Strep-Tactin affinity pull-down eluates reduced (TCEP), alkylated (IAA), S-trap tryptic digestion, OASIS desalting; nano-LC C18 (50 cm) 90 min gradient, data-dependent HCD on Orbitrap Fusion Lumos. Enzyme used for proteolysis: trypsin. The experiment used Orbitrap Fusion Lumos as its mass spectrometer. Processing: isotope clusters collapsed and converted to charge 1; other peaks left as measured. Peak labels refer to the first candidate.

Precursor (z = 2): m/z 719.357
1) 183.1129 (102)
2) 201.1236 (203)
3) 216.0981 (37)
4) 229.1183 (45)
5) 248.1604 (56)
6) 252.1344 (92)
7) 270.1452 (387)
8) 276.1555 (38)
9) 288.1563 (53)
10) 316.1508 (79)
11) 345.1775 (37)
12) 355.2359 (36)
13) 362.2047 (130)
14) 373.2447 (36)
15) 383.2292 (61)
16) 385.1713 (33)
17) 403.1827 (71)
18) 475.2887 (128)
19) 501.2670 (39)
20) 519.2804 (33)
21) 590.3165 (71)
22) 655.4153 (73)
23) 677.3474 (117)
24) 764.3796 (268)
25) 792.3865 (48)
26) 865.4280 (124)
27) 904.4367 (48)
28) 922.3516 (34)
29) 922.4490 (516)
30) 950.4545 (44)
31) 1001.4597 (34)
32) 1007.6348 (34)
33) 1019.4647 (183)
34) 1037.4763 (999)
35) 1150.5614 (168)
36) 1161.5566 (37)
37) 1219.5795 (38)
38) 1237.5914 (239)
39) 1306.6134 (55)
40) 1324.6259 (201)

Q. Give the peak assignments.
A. y2 = 248.1604 | y3 = 362.2047 | y4 = 475.2887 | y5 = 590.3165 | y6 = 677.3474 | y7 = 764.3796 | y8 = 865.4280 | y9 = 922.4490 | y10 = 1037.4763 | y11 = 1150.5614 | y12 = 1237.5914 | y13 = 1324.6259 | b2 = 201.1236 | b3 = 288.1563 | y3-NH3 = 345.1775 | y9-H2O = 904.4367 | y10-H2O = 1019.4647 | y12-H2O = 1219.5795 | y13-H2O = 1306.6134 | b2-H2O = 183.1129 | b3-H2O = 270.1452 | b4-H2O = 383.2292 | int NT = 216.0981 | int ID = 229.1183 | int SID = 316.1508 | int SSID = 403.1827

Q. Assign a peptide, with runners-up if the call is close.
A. ISSIDGTSSDINTK
Confidence: very high